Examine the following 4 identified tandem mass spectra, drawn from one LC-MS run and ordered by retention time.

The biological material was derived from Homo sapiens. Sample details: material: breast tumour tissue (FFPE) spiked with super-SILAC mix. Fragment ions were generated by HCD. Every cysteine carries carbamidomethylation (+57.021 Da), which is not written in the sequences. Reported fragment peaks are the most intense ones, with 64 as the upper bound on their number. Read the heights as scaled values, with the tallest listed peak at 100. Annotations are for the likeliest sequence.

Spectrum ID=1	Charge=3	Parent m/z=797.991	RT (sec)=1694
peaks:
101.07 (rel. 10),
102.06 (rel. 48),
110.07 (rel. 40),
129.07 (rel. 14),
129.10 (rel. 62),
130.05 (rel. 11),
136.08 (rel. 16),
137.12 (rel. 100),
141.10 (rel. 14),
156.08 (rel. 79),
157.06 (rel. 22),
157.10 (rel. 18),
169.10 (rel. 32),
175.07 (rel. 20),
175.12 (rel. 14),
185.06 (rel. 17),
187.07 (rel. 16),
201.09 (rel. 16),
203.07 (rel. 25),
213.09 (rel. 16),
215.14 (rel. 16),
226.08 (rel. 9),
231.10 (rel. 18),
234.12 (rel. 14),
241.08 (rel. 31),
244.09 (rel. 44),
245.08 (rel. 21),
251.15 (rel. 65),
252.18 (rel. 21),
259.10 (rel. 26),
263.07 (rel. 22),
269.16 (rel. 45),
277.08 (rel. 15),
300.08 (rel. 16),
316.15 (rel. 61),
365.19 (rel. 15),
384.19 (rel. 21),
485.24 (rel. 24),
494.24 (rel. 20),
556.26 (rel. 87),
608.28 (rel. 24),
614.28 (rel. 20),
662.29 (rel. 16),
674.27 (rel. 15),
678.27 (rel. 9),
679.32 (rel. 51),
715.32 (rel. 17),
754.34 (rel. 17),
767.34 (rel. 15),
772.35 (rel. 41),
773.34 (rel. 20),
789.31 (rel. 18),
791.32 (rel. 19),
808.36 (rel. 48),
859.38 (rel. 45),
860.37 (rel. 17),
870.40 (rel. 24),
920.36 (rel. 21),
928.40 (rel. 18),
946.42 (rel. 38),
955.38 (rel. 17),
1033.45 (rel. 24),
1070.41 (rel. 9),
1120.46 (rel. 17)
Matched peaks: y1 (156.08), y2 (269.16), y3 (384.19), y4 (485.24), y5 (614.28), y6 (715.32), y7 (772.35), y8 (859.38), y9 (946.42), y10 (1033.45), y11 (1120.46), b2 (251.15), b3 (365.19), b4 (494.24), b5 (608.28), b6 (679.32), b7 (808.36), b8 (955.38), b9 (1070.41), y7-H2O (754.34), y9-H2O (928.40), b6-NH3 (662.29), b7-NH3 (791.32), internal SS-H2O (157.06), internal SS (175.07), internal DS-H2O (185.06), internal AE (201.09), internal DS (203.07), internal TE-H2O (213.09), internal NE-H2O (226.08), internal TE (231.10), internal NE (244.09), internal EM(ox) (277.08), imm E (102.06), imm H (110.07)
Likeliest peptide: LHNENAEM(ox)DSDSSSSGTETDLH
How sure: confident, 99%
Modifications: oxidation on M8
Species: Homo sapiens
Order taken from the database: L1-H2, S10-D11

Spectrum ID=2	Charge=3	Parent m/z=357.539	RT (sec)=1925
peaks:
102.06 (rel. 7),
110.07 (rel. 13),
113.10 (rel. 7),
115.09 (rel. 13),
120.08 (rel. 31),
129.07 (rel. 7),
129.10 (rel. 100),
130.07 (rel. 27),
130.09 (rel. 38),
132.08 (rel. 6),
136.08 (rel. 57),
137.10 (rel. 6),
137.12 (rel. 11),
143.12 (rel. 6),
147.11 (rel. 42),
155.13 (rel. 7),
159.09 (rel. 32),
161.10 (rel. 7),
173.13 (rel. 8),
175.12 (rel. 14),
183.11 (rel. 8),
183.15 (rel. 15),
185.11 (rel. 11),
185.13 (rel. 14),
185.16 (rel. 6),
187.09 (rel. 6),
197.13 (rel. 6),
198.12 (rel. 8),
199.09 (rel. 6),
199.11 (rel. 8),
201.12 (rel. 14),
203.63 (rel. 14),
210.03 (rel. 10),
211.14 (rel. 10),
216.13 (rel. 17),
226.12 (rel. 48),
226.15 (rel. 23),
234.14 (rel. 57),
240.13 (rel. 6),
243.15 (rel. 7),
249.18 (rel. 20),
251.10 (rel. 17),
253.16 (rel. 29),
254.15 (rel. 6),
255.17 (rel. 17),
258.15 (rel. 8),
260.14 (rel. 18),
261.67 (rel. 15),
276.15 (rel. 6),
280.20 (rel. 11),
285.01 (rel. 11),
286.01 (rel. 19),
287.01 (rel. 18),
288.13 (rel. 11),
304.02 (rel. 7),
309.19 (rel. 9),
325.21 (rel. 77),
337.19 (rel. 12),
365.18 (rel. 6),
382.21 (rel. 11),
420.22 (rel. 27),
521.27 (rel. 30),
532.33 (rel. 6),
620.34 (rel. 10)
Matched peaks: y1 (147.11), y2 (234.14), y3 (420.22), y4 (521.27), y5 (620.34), b2 (226.15), y1-H2O (129.10), y1-NH3 (130.09), y2-H2O (216.13), imm W (159.09)
Likeliest peptide: PKPQVTWSK
How sure: confident, 99%
Modifications: none
Species: Homo sapiens
Order taken from the database: P1-K2, P3-Q4

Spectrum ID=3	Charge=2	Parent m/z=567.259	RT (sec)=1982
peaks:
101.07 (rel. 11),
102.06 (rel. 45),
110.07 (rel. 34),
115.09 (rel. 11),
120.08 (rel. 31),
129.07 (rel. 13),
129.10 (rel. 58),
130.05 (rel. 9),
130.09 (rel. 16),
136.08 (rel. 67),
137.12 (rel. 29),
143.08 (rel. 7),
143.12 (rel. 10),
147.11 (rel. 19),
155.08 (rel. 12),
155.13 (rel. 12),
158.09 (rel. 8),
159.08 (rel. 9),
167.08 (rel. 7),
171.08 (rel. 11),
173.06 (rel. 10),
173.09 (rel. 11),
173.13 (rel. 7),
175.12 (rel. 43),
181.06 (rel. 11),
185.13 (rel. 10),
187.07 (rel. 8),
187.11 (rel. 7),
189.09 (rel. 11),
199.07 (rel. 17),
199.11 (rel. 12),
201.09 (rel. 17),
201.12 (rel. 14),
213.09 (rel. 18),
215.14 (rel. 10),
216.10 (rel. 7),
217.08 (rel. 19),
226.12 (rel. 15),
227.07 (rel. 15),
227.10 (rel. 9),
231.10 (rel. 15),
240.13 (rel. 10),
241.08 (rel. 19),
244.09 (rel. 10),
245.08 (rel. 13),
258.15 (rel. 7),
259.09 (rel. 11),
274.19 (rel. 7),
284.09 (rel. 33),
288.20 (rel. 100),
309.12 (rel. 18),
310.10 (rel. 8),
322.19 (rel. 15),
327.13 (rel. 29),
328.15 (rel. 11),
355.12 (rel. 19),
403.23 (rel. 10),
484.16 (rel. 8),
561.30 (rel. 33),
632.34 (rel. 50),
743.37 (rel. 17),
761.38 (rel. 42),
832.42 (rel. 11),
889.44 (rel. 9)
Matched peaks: y1 (175.12), y2 (288.20), y3 (403.23), y5 (561.30), y6 (632.34), y7 (761.38), y8 (832.42), y9 (889.44), b2 (245.08), y1-NH3 (158.09), y7-H2O (743.37), b2-H2O (227.07), b3-H2O (284.09), b4-H2O (355.12), b5-H2O (484.16), a1 (102.06), a2 (217.08), internal N(deam)GA (244.09)
Likeliest peptide: EN(deam)GAEASADLR
How sure: confident, 99%
Modifications: deamidation on N2
Species: Homo sapiens
Order taken from the database: E1-N2, S7-A8

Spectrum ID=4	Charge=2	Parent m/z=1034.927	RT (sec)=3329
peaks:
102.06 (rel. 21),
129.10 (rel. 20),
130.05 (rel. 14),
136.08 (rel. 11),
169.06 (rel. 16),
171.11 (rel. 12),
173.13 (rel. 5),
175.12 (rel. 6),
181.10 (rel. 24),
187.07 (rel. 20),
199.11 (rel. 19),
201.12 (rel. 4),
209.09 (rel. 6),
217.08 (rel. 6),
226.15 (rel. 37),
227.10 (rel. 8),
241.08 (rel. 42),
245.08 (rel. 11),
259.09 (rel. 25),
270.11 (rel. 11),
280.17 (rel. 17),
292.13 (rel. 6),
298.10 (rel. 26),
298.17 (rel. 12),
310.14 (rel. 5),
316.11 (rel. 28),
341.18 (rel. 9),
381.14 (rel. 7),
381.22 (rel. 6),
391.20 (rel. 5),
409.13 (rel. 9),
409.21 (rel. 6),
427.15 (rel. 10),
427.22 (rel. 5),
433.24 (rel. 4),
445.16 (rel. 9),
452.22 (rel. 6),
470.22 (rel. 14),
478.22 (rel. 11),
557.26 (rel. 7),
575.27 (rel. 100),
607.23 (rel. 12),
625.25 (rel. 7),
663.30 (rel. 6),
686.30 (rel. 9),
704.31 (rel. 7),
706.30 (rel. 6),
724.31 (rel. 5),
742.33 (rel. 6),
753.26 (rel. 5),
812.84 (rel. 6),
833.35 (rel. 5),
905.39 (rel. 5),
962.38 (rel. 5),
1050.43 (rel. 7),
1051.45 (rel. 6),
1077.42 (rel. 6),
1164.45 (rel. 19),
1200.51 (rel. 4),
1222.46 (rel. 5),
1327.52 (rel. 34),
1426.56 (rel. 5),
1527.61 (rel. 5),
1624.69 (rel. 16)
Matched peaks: y4 (478.22), y5 (575.27), y6 (704.31), y7 (833.35), y8 (962.38), y9 (1077.42), y10 (1164.45), y11 (1327.52), y13 (1527.61), y14 (1624.69), y14^2+ (812.84), b2 (187.07), b3 (316.11), b4 (445.16), b7 (742.33), b8 (905.39), y2-H2O (217.08), y5-H2O (557.26), y6-H2O (686.30), b2-H2O (169.06), b3-H2O (298.10), b4-H2O (427.15), b6-H2O (625.25), b7-H2O (724.31), a1 (102.06), internal PT-CO (171.11), internal TV-CO (173.13), internal PT-H2O (181.10), internal PT (199.11), internal TV (201.12), internal EP-H2O (209.09), internal PK (226.15), internal EP (227.10), internal EE-H2O (241.08), internal DE (245.08), internal EE (259.09), internal PTV-H2O (280.17), internal PTV (298.17), internal PKD (341.18), internal EPTV (427.22), internal EPKD (470.22), imm Y (136.08)
Likeliest peptide: EGEEPTVYSDEEEPKDES
How sure: confident, 99%
Modifications: none
Species: Homo sapiens
Order taken from the database: E1-G2, T6-V7, K15-S18